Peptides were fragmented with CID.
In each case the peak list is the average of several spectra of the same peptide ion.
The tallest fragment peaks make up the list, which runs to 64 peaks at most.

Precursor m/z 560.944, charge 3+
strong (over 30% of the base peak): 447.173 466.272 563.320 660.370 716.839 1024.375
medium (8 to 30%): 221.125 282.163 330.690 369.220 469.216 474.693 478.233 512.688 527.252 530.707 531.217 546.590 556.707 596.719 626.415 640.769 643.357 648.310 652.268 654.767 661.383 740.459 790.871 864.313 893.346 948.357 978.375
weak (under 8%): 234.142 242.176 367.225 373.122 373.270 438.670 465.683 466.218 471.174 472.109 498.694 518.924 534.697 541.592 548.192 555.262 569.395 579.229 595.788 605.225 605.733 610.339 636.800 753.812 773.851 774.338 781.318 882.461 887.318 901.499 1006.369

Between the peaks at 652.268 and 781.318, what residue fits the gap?
That is a gap of 129.050, so it matches glutamate (E) (residue mass 129.043).

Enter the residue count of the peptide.
The peptide has 14 residues.

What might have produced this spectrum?
1. TFHEHEC(cam)NGPVILK | 99%

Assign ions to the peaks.
m/z 716.839: y12 2+
m/z 654.767: b11 2+
m/z 626.415: y6
m/z 648.310: y11 2+
m/z 478.233: y12 3+
m/z 740.459: y7
m/z 596.719: b10-NH3 2+
m/z 556.707: b9 2+
m/z 652.268: b5
m/z 221.125: a2
m/z 527.252: y13 3+
m/z 367.225: GPVI internal
m/z 605.733: b10 2+ 13C
m/z 373.270: y3
m/z 605.225: b10 2+
m/z 471.174: b7 2+
m/z 781.318: b6
m/z 569.395: y5
m/z 555.262: p-NH3 3+
m/z 548.192: b9-NH3 2+